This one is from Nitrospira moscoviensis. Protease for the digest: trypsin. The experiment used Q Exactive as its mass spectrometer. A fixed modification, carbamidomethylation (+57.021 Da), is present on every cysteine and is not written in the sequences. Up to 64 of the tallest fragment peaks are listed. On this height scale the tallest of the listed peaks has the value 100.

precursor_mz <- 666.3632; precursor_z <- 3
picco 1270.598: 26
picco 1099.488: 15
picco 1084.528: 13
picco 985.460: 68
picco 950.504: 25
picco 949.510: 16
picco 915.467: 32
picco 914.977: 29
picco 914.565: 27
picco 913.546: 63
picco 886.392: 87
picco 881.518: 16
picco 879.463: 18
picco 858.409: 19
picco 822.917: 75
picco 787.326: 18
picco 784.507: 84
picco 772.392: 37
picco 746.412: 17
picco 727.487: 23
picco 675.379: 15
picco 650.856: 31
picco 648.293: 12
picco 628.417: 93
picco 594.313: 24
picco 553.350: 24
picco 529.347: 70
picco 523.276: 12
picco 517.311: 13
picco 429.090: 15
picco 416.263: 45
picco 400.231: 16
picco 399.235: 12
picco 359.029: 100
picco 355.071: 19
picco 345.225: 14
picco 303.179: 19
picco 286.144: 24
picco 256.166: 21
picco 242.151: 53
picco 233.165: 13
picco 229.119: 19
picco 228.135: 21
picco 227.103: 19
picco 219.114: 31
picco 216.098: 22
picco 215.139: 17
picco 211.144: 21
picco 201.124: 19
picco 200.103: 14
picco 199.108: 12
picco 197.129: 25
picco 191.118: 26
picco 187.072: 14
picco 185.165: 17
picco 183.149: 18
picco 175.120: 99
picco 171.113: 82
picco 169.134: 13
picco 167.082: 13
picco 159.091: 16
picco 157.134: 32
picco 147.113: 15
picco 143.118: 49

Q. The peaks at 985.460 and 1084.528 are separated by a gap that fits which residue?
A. The residue matching the gap of 99.068 is valine (V), residue mass 99.068.

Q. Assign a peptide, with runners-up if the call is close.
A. VGIDDRDDVVEGVVLLQR
Confidence: 99%

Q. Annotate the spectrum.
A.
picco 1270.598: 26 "b12"
picco 1099.488: 15 "unassigned"
picco 1084.528: 13 "b10"
picco 985.460: 68 "b9"
picco 950.504: 25 "unassigned"
picco 949.510: 16 "y17^2"
picco 915.467: 32 "unassigned"
picco 914.977: 29 "unassigned"
picco 914.565: 27 "unassigned"
picco 913.546: 63 "y8"
picco 886.392: 87 "b8"
picco 881.518: 16 "unassigned"
picco 879.463: 18 "unassigned"
picco 858.409: 19 "unassigned"
picco 822.917: 75 "unassigned"
picco 787.326: 18 "unassigned"
picco 784.507: 84 "y7"
picco 772.392: 37 "unassigned"
picco 746.412: 17 "unassigned"
picco 727.487: 23 "y6"
picco 675.379: 15 "unassigned"
picco 650.856: 31 "unassigned"
picco 648.293: 12 "unassigned"
picco 628.417: 93 "y5"
picco 594.313: 24 "unassigned"
picco 553.350: 24 "unassigned"
picco 529.347: 70 "y4"
picco 523.276: 12 "unassigned"
picco 517.311: 13 "unassigned"
picco 429.090: 15 "unassigned"
picco 416.263: 45 "y3"
picco 400.231: 16 "unassigned"
picco 399.235: 12 "y3-17"
picco 359.029: 100 "unassigned"
picco 355.071: 19 "unassigned"
picco 345.225: 14 "unassigned"
picco 303.179: 19 "y2"
picco 286.144: 24 "unassigned"
picco 256.166: 21 "internal GVV"
picco 242.151: 53 "unassigned"
picco 233.165: 13 "unassigned"
picco 229.119: 19 "unassigned"
picco 228.135: 21 "unassigned"
picco 227.103: 19 "unassigned"
picco 219.114: 31 "unassigned"
picco 216.098: 22 "unassigned"
picco 215.139: 17 "unassigned"
picco 211.144: 21 "unassigned"
picco 201.124: 19 "unassigned"
picco 200.103: 14 "unassigned"
picco 199.108: 12 "unassigned"
picco 197.129: 25 "unassigned"
picco 191.118: 26 "unassigned"
picco 187.072: 14 "unassigned"
picco 185.165: 17 "unassigned"
picco 183.149: 18 "unassigned"
picco 175.120: 99 "y1"
picco 171.113: 82 "unassigned"
picco 169.134: 13 "unassigned"
picco 167.082: 13 "unassigned"
picco 159.091: 16 "unassigned"
picco 157.134: 32 "unassigned"
picco 147.113: 15 "unassigned"
picco 143.118: 49 "unassigned"

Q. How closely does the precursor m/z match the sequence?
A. The theoretical value, m/z 666.3602, yields a relative error of +4.4 ppm.

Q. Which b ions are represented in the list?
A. b8, b9, b10 and b12.

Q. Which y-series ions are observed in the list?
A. y1, y2, y3, y4, y5, y6, y7, y8 and y17.

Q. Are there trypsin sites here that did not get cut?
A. missed=1; after R6.